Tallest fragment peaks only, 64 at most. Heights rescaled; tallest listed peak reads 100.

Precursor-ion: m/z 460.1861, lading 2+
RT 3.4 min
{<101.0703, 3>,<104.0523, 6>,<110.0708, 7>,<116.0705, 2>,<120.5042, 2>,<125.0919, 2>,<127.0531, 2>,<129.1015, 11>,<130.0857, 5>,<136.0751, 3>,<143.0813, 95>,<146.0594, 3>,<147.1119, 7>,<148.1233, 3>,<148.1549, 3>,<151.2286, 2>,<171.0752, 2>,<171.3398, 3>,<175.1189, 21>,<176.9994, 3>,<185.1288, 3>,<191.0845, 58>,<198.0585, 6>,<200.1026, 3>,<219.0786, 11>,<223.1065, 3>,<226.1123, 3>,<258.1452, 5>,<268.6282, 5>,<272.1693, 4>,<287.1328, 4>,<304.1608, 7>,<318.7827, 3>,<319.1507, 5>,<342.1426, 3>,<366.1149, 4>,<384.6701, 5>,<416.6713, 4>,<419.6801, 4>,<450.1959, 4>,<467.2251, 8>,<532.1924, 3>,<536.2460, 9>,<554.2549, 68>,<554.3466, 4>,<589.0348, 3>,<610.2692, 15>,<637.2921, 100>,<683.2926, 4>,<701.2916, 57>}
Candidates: {"SMM[Oxidation]SYER": "99%"}
PTMs: oxidation on M3; Calculated monoisotopic mass: 918.3575 Da; Intensity explained: 63%; Backbone bonds with an ion: 6 of 6; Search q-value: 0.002; Precursor neutral mass: 918.358 Da
Assignments: 104.0523 (M immonium), 136.0751 (Y immonium), 175.1189 (y1), 191.0845 (a2), 219.0786 (b2), 268.6282 (y4-H2O 2+), 287.1328 (y2-NH3), 304.1608 (y2), 342.1426 (y5-H2O 2+), 366.1149 (b3), 384.6701 (y6-CH4SO 2+), 416.6713 (y6 2+), 450.1959 (y3-NH3), 467.2251 (y3), 536.2460 (y4-H2O), 554.2549 (y4), 637.2921 (y5-CH4SO), 701.2916 (y5)

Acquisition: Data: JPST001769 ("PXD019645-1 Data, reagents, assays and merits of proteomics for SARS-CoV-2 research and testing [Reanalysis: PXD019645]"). The digesting enzyme was trypsin. Note that the instrument was Orbitrap Fusion Lumos.